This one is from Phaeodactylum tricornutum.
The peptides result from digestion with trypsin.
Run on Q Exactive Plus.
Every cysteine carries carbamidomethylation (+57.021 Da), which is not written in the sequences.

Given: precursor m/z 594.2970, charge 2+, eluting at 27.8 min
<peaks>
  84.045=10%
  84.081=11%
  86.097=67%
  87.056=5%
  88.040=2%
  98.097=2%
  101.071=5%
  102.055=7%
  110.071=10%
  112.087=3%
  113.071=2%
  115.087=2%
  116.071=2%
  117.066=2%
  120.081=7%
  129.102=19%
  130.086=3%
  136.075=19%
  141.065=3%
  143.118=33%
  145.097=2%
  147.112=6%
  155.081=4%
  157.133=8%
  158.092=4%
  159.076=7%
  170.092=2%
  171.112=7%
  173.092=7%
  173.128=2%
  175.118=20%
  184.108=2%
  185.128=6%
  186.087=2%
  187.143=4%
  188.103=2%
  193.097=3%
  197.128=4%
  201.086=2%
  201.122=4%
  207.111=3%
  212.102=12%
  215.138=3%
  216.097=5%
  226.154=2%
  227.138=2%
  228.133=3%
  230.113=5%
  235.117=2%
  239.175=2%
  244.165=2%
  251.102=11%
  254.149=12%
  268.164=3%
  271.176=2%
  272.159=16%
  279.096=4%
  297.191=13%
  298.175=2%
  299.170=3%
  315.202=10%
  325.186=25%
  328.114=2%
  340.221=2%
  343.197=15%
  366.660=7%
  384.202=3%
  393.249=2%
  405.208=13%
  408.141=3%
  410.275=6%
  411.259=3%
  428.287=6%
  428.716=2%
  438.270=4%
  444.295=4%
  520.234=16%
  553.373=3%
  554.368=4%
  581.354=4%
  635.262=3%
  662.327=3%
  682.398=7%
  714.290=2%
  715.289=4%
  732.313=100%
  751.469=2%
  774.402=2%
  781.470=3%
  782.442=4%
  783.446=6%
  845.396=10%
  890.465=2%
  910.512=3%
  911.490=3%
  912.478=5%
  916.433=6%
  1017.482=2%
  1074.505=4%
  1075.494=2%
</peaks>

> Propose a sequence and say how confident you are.
LGTAIPDDTER
Estimated probability: 99%

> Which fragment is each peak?
y1 (175.118), y3 (405.208), y4 (520.234), y5 (635.262), y6 (732.313), y6^2 (366.660), y7 (845.396), y8 (916.433), y9 (1017.482), y10 (1074.505), b2 (171.112), b3 (272.159), b4 (343.197), y1-NH3 (158.092), y6-NH3 (715.289), b3-H2O (254.149), b4-H2O (325.186), b5-H2O (438.270), a2 (143.118), a3 (244.165), a4 (315.202), GT-H2O internal (141.065), TA-CO internal (145.097), TA-H2O internal (155.081), AI-CO internal (157.133), GT internal (159.076), TA internal (173.092), AI internal (185.128), GTA-H2O internal (212.102), GTA internal (230.113), PDD internal (328.114), immonium E-H2O (84.045), immonium L/I (86.097), immonium D (88.040), immonium E (102.055), immonium R-NH3 (112.087)

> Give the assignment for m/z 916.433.
The signal at m/z 916.433 corresponds to y8, namely the last 8 residues (AIPDDTER), charge 1+.

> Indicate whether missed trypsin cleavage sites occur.
No missed sites.

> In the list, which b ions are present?
b2, b3 and b4.

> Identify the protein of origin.
ADP,ATP carrier protein (PTTT1_LOCUS27470, A0A8J9S6X2), residues 355 to 365.